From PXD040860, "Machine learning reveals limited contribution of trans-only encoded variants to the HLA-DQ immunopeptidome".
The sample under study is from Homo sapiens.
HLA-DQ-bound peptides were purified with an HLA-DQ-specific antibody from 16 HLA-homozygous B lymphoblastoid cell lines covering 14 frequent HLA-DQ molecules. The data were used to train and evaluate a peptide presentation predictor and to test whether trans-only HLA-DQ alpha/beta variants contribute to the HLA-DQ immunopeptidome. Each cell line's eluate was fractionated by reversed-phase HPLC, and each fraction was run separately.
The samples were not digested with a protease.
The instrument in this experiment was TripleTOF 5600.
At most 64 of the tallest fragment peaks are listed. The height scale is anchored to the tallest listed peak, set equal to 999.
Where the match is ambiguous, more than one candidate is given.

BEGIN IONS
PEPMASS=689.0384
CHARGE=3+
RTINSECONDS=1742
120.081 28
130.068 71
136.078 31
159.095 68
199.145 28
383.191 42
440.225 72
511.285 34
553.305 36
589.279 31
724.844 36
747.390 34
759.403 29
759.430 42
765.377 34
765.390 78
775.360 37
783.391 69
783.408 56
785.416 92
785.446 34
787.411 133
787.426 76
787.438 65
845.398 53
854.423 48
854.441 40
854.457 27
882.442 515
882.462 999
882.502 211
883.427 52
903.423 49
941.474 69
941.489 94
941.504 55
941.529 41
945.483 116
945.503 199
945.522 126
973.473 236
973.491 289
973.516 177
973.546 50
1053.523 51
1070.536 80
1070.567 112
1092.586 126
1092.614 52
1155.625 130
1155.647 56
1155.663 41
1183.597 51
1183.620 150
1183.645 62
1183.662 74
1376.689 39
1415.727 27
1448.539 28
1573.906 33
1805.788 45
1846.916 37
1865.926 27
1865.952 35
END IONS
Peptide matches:
#1 VVFRNGNWPIPGERIPDV, 90%
Theoretical neutral mass: 2064.0905 Da; Mass error: +1.4 ppm; Share of listed intensity explained: 34%; Bond coverage: 6 of 17; Species: Homo sapiens; Neutral mass: 2064.093 Da; Stretches of unproven order: F3-N7, G12-V18
Labelled peaks: 120.08 is immonium F, 159.10 is immonium W, 199.15 is b2, 440.23 is internal PGER, 759.43 is a7, 785.42 is y7, 787.43 is b7, 882.46 is y8, 973.49 is b8, 1053.52 is b9-NH3, 1070.57 is b9, 1092.61 is y10, 1155.65 is a10, 1183.65 is b10